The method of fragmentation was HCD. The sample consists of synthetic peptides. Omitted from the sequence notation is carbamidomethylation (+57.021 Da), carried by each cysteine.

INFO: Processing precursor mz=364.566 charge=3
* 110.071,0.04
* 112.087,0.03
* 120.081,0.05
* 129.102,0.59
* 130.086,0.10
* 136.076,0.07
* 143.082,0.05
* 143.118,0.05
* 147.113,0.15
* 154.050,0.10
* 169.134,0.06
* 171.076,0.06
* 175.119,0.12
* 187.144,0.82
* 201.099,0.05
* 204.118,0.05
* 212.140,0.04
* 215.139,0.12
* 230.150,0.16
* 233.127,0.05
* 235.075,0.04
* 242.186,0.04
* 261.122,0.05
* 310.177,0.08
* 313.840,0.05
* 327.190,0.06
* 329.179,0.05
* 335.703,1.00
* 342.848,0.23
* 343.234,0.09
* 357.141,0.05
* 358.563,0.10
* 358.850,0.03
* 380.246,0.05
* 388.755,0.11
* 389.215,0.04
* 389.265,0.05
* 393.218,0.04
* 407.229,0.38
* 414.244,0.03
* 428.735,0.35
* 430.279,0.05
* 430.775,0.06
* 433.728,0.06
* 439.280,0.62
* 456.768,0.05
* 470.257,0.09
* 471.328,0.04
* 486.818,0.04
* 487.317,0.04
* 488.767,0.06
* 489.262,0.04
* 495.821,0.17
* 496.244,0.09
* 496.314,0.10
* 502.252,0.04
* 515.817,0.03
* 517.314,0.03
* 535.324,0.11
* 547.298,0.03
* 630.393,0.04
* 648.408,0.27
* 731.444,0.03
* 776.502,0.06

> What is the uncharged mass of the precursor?
First m/z − 1.00728, then × 3: 1090.676 Da.

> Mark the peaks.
{"a2": 187.144, "y7(2+)": 439.280, "y1-H2O": 129.102, "y3": 407.229, "y5": 648.408, "y8(2+)": 495.821, "int TK": 230.150, "y1": 147.113, "b2": 215.139, "y6(2+)": 388.755, "y4": 535.324, "parent-H2O(3+)": 358.563, "y1-NH3": 130.086, "b6(2+)": 343.234, "y2": 310.177, "immonium Y": 136.076, "y6": 776.502, "y3(2+)": 204.118, "int PY-CO": 233.127, "y6-NH3(2+)": 380.246, "int PY": 261.122, "y8-H2O(2+) iso1": 487.317, "y8-H2O(2+)": 486.818, "int TK-H2O": 212.140, "y3-H2O": 389.215, "int KI": 242.186, "int TKIK": 471.328, "y4-H2O": 517.314}

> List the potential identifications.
{"TLTKIKPYK": 0.99}

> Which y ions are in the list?
y1, y2, y3, y4, y5, y6, y7 and y8.

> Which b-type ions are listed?
b2 and b6.

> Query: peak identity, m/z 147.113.
Assignment for m/z 147.113: y1, i.e. the last residue (K), charge 1+.